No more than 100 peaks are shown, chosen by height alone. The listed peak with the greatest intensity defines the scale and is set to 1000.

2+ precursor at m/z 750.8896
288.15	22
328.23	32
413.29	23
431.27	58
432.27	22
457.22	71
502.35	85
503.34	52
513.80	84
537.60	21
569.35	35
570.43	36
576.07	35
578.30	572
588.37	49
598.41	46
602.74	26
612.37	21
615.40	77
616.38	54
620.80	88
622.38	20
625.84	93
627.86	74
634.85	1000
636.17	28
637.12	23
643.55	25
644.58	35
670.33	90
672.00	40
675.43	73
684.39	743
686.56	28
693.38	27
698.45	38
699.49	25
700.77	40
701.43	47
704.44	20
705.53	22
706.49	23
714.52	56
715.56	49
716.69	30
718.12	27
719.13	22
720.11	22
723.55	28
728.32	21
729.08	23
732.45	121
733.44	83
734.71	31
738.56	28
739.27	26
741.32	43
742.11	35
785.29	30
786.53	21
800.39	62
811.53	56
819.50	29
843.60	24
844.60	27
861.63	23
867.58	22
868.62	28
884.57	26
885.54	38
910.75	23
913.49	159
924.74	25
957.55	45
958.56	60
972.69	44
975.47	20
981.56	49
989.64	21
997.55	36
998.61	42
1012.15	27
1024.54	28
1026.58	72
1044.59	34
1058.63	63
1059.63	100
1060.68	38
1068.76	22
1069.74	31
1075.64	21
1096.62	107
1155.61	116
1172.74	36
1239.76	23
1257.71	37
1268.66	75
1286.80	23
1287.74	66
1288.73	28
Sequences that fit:
1. RGDGAPM[Oxidation]VILELVD	near certain
Calculated mass: 1499.7654 Da
Mass error: -0.5 ppm
Matched intensity: 37%
Bond coverage: 7 of 13
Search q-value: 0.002
Observed mass: 1499.765 Da
Stretches of unproven order: R1-G2, D3-A5, P6-V8, V13-D14
Peak identities: y5 = 588.37; y6 +I = 701.43; y9 +PM[Oxidation]V = 1044.59; y12 +DGA = 1287.74; b8 = 800.39; b9 +I = 913.49; b10²⁺ +L = 513.80; b11 +E = 1155.61; b11²⁺ = 578.30; b12 +L = 1268.66; b12²⁺ = 634.85; y3-H2O = 328.23; b12-H2O²⁺ = 625.84; y12 13C = 1288.73

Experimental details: The digest was prepared with trypsin. Setup: LTQ Orbitrap Velos, CID. MS2 resolution: low (0.5 m/z tolerance).